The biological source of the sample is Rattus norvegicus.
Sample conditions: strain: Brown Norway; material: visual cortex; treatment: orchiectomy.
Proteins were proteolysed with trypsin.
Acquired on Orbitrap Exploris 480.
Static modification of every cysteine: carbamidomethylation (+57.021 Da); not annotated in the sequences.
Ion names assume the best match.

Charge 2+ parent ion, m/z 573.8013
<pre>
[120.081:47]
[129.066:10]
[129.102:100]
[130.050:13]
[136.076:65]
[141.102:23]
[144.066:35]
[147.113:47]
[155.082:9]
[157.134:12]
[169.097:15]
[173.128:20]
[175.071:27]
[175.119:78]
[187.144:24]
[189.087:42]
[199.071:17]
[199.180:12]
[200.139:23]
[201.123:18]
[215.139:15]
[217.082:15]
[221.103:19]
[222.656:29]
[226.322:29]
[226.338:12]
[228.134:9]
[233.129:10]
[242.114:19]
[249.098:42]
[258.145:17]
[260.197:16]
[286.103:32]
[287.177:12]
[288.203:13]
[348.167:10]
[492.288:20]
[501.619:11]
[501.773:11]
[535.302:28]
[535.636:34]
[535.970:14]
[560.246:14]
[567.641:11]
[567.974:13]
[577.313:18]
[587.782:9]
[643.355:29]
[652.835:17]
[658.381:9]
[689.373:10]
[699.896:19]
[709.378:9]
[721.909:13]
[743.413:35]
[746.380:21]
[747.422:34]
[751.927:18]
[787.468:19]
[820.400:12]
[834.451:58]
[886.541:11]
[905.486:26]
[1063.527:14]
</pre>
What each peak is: y1 175.119, b3 242.114, y10 2+ 501.773, y5 577.313, y7 747.422, y8 834.451, y9 905.486
Top candidate: SGPASGLMTLGR - secure
PTMs: none
Formula: C47H83N15O16S
Theoretical neutral mass: 1145.5863 Da
Backbone bonds with an ion: 6 of 11
From protein: Disks large-associated protein 4 (Dlgap4, P97839)
Position in protein: 220-231
Organism: Rattus norvegicus
Order not shown by the fragments: S1-G2, G6-L7, M8-G11